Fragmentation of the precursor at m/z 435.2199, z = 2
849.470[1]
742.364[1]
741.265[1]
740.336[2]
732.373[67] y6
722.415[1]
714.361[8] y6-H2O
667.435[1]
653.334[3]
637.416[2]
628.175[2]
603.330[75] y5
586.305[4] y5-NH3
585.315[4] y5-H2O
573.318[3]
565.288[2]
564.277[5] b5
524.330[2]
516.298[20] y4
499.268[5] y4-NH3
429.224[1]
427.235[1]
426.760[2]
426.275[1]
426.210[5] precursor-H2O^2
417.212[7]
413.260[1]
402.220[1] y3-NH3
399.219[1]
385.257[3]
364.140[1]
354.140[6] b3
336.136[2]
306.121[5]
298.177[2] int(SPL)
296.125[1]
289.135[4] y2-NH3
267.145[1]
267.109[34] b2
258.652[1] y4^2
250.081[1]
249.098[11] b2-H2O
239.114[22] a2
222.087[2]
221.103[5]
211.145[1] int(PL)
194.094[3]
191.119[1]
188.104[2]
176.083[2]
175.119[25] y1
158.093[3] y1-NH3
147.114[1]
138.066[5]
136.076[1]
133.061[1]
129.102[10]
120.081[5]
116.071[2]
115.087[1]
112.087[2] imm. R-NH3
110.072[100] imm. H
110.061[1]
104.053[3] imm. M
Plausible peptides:
1. HESPLMR: 99%
Modified residues: none; Molecular formula: C36H60N12O11S; Theoretical neutral mass: 868.4225 Da; Mass error: +3.1 ppm; Matched intensity: 81%; Backbone bonds with an ion: 5 of 6; Protein: Tungsten-containing formylmethanofuran dehydrogenase 2 subunit B (fwdB, Q6LWL8); Protein positions: 51-57; Taxon: Methanococcus maripaludis; Precursor neutral mass: 868.425 Da; Order not fixed by the main ion series: P4-L5

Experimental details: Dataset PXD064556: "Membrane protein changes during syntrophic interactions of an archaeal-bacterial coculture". The study's record names Nitratidesulfovibrio vulgaris str. Hildenborough and Methanococcus maripaludis S2. Cleavage enzyme: trypsin. Spectra from Orbitrap Exploris 480, fragmentation method HCD.